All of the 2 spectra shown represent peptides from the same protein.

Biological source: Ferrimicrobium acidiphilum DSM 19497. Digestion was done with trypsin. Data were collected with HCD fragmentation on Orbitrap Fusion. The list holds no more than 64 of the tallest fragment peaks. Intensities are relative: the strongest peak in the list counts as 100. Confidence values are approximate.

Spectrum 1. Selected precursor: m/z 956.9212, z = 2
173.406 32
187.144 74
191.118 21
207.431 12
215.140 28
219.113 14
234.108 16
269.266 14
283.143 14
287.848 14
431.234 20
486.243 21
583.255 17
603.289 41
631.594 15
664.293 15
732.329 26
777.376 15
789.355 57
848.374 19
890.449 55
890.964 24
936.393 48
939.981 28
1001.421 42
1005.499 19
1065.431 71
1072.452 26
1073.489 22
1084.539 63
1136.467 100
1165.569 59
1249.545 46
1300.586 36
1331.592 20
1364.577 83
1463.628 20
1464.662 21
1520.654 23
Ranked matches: {"AFSSGVDLAEM(ox)GEGDQQR": 0.99}
Assignments: 1136.467 (y10); 1364.577 (y12); 1065.431 (y9); 789.355 (y7); 936.393 (y8); 1249.545 (y11); 603.289 (y5); 732.329 (y6); 1520.654 (y14); 191.118 (a2); 1463.628 (y13); 431.234 (y3); 777.376 (b8); 664.293 (b7); 219.113 (b2)

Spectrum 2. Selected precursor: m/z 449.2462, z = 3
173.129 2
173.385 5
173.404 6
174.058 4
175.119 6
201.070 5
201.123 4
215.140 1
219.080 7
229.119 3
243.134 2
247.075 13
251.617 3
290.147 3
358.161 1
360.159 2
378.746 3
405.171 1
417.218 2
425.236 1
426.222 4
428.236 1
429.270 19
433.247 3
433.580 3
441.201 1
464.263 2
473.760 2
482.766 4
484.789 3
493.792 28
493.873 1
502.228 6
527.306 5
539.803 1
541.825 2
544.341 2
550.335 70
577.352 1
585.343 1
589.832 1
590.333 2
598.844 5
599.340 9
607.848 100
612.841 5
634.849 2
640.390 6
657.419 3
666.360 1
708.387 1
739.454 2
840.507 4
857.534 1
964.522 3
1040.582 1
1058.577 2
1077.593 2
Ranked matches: {"MDLETVIVNRR": 0.99}
Assignments: 607.848 (y10++); 550.335 (y9++); 493.792 (y8++); 429.270 (y7++); 247.075 (b2); 599.340 (y10-NH3++); 219.080 (a2); 175.119 (y1); 640.390 (y5-NH3); 598.844 (y10-H2O++); 527.306 (y4-NH3); 201.123 (TV internal); 840.507 (y7-NH3); 484.789 (y8-H2O++); 378.746 (y6++); 657.419 (y5); 229.119 (DL internal); 541.825 (y9-NH3++); 243.134 (LE internal); 739.454 (y6-NH3); 360.159 (b3); 173.129 (TV-CO internal); 428.236 (y3-NH3); 857.534 (y7); 358.161 (DLE internal); 215.140 (LE-CO internal)

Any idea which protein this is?
Putative enoyl-CoA hydratase echA8 (echA83, A0A0D8FVV3).

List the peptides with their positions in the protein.
MDLETVIVNRR (1-11), AFSSGVDLAEMGEGDQQR (61-78).

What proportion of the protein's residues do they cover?
11%, that is 29 of 260 residues.